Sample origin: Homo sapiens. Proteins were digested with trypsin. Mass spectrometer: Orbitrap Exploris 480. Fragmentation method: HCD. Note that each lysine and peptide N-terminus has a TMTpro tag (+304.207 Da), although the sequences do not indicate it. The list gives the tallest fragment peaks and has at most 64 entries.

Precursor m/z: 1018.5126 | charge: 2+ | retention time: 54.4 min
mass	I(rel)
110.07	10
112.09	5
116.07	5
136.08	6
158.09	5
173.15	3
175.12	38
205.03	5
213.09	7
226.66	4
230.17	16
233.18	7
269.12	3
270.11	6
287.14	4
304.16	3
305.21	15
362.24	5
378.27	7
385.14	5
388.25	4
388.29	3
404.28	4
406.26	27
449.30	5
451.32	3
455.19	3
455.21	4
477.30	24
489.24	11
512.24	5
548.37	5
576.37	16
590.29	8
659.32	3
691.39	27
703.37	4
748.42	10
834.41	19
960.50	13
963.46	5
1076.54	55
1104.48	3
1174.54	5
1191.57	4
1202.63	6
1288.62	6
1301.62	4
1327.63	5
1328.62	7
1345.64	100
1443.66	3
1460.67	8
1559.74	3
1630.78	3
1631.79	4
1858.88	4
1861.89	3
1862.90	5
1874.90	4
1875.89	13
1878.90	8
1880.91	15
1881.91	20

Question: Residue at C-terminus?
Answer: R = arginine.

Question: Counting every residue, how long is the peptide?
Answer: 16 residues.

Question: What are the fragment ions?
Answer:
y12	1345.64
y9	1076.54
y1	175.12
b1	406.26
b4	691.39
b2	477.30
y7	834.41
b3	576.37
cleaved tag	305.21
b7	960.50
y4	489.24
b5	748.42
y5	590.29
y13	1460.67
y12-17	1328.62
a1	378.27
internal PD	213.09
internal DGP	270.11
y11	1288.62
b9	1202.63
y1-17	158.09
a3	548.37
internal DGPD	385.14
imm(R-17)	112.09
y12-18	1327.63
y8	963.46
y10-17	1174.54
a2	449.30
y10	1191.57
y2-17	287.14
y6	703.37
internal PDLE	455.21
y15 isotope	1631.79
y15	1630.78
y14	1559.74
y2	304.16
y13-17	1443.66

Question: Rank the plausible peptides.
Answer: TAVDGPDLEMLTGQER
Certainty: 99%
Also possible: none